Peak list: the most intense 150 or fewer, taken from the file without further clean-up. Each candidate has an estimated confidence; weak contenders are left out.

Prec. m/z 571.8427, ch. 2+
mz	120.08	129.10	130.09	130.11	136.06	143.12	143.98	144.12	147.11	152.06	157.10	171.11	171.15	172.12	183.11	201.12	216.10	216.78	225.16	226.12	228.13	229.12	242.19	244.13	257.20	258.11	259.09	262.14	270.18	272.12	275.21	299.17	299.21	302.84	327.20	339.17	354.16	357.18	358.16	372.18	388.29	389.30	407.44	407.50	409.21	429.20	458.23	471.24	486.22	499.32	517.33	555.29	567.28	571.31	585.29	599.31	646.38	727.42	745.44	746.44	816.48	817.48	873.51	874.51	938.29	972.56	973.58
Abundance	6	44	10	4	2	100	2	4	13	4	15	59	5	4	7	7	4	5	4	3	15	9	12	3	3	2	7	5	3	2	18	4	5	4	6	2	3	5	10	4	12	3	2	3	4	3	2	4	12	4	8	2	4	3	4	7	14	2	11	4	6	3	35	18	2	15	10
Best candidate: AVVGAVEELKK
Estimated confidence: almost certain, 99%
Modified residues: none | Calculated monoisotopic mass: 1141.6707 Da | Precursor mass error: +0.2 ppm | Cleavages seen: 9 of 10 | Protein match: Chaperonin GroEL (groEL, B4EXE2) | Position in protein: 123-133 | Organism: Proteus mirabilis | Observed mass: 1141.671 Da | Order not shown by the fragments: A1-V2
Fragment matches: 129.10 -> y_1-H2O, 130.09 -> y_1-NH3, 130.11 -> y_1-H2O isotope, 143.12 -> a_2, 144.12 -> a_2 isotope, 147.11 -> y_1, 157.10 -> VG internal, 171.11 -> b_2, 172.12 -> b_2 isotope, 201.12 -> VE-CO internal, 228.13 -> VGA internal, 229.12 -> VE internal, 242.19 -> a_3, 257.20 -> y_2-H2O, 259.09 -> EE internal, 270.18 -> b_3, 275.21 -> y_2, 299.21 -> a_4, 327.20 -> b_4, 354.16 -> EEL-H2O internal, 357.18 -> GAVE internal, 358.16 -> VEE internal, 372.18 -> EEL internal, 388.29 -> y_3, 389.30 -> y_3 isotope, 429.20 -> AVEE internal, 471.24 -> VEEL internal, 499.32 -> y_4-H2O, 517.33 -> y_4, 646.38 -> y_5, 745.44 -> y_6, 746.44 -> y_6 isotope, 816.48 -> y_7, 817.48 -> y_7 isotope, 873.51 -> y_8, 874.51 -> y_8 isotope, 972.56 -> y_9

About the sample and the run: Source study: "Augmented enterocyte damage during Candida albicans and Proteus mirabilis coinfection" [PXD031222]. The study's record names Candida albicans and Proteus mirabilis HI4320. Recorded for this sample: strain: HI4320; medium: KBM cell culture medium; treatment: none (unconditioned medium); time: 5 h. For digestion, trypsin was used. These spectra were measured on Q Exactive HF.